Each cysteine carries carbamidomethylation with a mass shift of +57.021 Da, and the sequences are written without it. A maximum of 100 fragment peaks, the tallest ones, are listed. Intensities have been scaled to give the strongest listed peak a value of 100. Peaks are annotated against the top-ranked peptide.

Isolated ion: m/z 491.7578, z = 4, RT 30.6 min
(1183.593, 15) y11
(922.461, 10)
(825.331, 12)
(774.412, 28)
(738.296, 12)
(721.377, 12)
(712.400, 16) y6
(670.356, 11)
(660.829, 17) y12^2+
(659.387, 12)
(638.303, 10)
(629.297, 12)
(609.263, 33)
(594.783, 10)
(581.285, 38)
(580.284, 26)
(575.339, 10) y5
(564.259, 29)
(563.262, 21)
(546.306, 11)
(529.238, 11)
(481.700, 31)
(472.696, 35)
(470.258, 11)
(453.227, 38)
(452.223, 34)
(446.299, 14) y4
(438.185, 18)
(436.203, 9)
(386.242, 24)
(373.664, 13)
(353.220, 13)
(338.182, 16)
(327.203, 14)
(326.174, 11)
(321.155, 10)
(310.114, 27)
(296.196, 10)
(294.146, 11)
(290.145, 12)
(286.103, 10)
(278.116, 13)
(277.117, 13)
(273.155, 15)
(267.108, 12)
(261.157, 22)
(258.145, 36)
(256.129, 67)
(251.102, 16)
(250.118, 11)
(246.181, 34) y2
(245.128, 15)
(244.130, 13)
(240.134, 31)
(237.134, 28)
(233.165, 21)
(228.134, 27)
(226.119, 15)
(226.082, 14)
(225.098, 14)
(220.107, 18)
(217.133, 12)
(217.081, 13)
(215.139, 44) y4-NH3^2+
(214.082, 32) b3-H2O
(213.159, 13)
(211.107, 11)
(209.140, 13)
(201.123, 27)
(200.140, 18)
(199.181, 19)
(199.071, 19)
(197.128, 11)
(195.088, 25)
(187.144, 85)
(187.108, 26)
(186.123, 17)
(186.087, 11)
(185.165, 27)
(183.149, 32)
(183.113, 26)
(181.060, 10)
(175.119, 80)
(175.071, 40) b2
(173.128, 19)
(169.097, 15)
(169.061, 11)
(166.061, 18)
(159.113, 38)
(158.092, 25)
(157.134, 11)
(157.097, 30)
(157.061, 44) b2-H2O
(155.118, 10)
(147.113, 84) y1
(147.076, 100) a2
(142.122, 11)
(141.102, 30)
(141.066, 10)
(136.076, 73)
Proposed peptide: SSGVTLVHGDLADHESLVK
Estimated confidence: highly likely, 90%
Modified residues: none
Precursor error: +0.5 ppm
Explained intensity: 20%
Bonds covered: 8 of 18
Residues the ladder does not order: G3-V7, G9-D13, S16-L17

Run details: Protein digestion was performed with trypsin. The method of fragmentation was HCD.